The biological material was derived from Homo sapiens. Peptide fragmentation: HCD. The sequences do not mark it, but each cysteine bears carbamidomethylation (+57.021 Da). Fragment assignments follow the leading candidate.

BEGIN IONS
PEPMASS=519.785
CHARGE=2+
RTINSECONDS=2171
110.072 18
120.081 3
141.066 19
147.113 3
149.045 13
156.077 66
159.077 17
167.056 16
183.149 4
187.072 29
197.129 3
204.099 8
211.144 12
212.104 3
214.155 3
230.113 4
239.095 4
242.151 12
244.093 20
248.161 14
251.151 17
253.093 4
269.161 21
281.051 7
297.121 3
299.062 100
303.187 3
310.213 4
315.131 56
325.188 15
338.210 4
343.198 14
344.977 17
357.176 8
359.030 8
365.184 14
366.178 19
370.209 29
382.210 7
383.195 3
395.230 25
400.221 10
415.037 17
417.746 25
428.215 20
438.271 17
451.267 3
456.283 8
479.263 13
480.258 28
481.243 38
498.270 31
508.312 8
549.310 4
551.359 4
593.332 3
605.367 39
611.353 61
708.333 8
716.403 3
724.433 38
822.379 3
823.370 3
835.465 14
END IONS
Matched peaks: 156.08 -> y(1); 611.35 -> y(5); 315.13 -> b(3); 481.24 -> y(4)-NH3; 724.43 -> y(6); 498.27 -> y(4); 187.07 -> b(2); 370.21 -> y(3); 480.26 -> y(4)-H2O; 417.75 -> y(7)-H2O++; 269.16 -> y(2); 244.09 -> DQ internal; 428.22 -> b(4); 110.07 -> H immonium; 159.08 -> a(2); 325.19 -> IQT-H2O internal; 343.20 -> IQT internal; 835.47 -> y(7)-NH3; 242.15 -> QL internal; 400.22 -> a(4); 456.28 -> LIQT internal; 357.18 -> DQL internal; 230.11 -> QT internal; 214.16 -> QL-CO internal; 297.12 -> b(3)-H2O; 212.10 -> QT-H2O internal
Potential peptides:
- ADQLIQTLH 0.99
PTMs: none; Formula: C45H75N13O15; Bonds covered: 7 of 8; Taxon: Homo sapiens
Likely co-fragmented peptide: IHDINDNEPIFTK [z=3] - 147.11 -> y(1); 248.16 -> y(2); 251.15 -> b(2); 366.18 -> b(3); 395.23 -> y(3); 479.26 -> b(4); 508.31 -> y(4); 605.37 -> y(5); 708.33 -> b(6); 822.38 -> b(7)